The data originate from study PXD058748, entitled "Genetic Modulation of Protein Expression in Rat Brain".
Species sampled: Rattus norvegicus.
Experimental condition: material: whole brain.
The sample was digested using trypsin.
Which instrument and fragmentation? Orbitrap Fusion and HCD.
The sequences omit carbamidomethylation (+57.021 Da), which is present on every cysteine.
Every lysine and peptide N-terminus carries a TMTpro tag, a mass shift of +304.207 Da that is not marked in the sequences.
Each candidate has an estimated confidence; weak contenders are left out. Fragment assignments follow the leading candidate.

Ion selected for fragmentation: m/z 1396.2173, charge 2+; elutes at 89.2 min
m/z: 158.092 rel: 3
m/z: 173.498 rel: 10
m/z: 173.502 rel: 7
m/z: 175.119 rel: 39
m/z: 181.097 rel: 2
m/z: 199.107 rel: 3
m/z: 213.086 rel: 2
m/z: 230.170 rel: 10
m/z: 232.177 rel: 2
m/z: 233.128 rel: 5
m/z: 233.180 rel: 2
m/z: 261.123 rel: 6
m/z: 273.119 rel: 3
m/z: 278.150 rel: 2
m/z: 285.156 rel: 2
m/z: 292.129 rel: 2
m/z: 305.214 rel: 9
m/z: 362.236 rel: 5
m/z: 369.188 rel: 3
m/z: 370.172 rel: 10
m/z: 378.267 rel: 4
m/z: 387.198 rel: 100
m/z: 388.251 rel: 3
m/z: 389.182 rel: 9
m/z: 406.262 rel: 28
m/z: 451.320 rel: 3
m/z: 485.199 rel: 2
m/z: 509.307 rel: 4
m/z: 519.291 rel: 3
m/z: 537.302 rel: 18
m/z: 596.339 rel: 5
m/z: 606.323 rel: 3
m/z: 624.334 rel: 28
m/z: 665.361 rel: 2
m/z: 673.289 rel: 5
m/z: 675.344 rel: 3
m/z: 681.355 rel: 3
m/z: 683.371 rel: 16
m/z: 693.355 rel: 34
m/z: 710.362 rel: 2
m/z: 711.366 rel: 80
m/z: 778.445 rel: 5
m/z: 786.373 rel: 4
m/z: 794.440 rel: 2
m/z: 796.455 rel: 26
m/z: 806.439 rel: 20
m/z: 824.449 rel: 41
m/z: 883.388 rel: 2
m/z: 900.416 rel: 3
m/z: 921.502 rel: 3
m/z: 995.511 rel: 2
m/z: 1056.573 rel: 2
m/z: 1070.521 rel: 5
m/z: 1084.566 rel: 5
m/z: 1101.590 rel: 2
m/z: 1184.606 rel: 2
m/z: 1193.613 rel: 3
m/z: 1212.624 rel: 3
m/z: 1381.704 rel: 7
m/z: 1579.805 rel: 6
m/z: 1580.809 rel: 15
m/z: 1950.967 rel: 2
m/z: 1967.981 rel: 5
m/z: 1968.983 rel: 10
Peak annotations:
| m/z | ion |
|---|---|
| 175.119 | y1 |
| 387.198 | y3 |
| 673.289 | y6 |
| 786.373 | y7 |
| 900.416 | y8 |
| 1070.521 | y10 |
| 1381.704 | y13 |
| 1579.805 | y15 |
| 1967.981 | y18 |
| 406.262 | b1 |
| 537.302 | b2 |
| 624.334 | b3 |
| 711.366 | b4 |
| 824.449 | b5 |
| 921.502 | b6 |
| 1084.566 | b7 |
| 1212.624 | b8 |
| 158.092 | y1-NH3 |
| 273.119 | y2-NH3 |
| 369.188 | y3-H2O |
| 370.172 | y3-NH3 |
| 485.199 | y4-NH3 |
| 883.388 | y8-NH3 |
| 1950.967 | y18-NH3 |
| 519.291 | b2-H2O |
| 606.323 | b3-H2O |
| 693.355 | b4-H2O |
| 806.439 | b5-H2O |
| 378.267 | a1 |
| 509.307 | a2 |
| 596.339 | a3 |
| 683.371 | a4 |
| 796.455 | a5 |
| 1056.573 | a7 |
| 181.097 | PT-H2O internal |
| 199.107 | PT internal |
| 213.086 | DP internal |
| 233.128 | PY-CO internal |
| 261.123 | PY internal |
| 285.156 | GLN internal |
| 292.129 | YQ internal |
| 389.182 | PYQ internal |
| 305.214 | cleaved tag |
| 1968.983 | y18 iso1 |
Top hit: TMSSIPYQPTPTLGLNLGNDPDR
Match probability: 0.99
Molecular formula: C115[13C]7H196N30[15N]2O40S
Theoretical neutral mass: 2790.4183 Da
Precursor mass error: +0.6 ppm
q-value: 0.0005
Protein match: Glutamate receptor ionotropic, delta-2 (Grid2, Q63226)
Location: 981-1003
Protein's organism: Rattus norvegicus
Neutral mass: 2790.420 Da
Residues the ladder does not order: P9-T10, P11-L13, G14-L15, G18-D20, P21-D22